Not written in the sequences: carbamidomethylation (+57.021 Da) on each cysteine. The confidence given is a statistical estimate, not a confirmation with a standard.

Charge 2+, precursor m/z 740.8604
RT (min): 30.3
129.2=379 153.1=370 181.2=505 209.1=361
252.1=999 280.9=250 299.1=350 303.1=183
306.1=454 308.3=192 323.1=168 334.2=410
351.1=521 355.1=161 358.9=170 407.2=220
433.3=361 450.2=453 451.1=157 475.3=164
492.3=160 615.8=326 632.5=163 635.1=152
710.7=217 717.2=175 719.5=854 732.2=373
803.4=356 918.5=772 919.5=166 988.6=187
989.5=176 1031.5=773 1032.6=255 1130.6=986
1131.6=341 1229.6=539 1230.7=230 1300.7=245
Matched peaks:
ion	m/z
a1+	153.1
b1+	181.2
b2+	252.1
y2+	303.1
b3+	351.1
b4+	450.2
b4+ M+1	451.1
y10++	615.8
precursor-H2O++	732.2
y6+	803.4
y7+	918.5
y7+ M+1	919.5
y8+	1031.5
y9+	1130.6
y9+ M+1	1131.6
y10+	1229.6
y10+ M+1	1230.7
y11+	1300.7
Proposed sequence: [Carbamyl]-HAVVIDQENEQR
Estimated confidence: highly likely, 90%
Elemental formula: C60H97N21O23 | Intensity explained: 58% | Bond coverage: 7 of 11 | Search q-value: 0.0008

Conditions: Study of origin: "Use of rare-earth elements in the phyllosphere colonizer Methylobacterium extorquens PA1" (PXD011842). Source species: Methylorubrum extorquens PA1. Sample details: strain: PA1; material: bacterial cells; setting: in planta (Arabidopsis thaliana phyllosphere). Digestion protease: trypsin. Instrument and fragmentation method: Orbitrap Fusion, HCD. Fragment masses are of low resolution, good to about 0.5 m/z.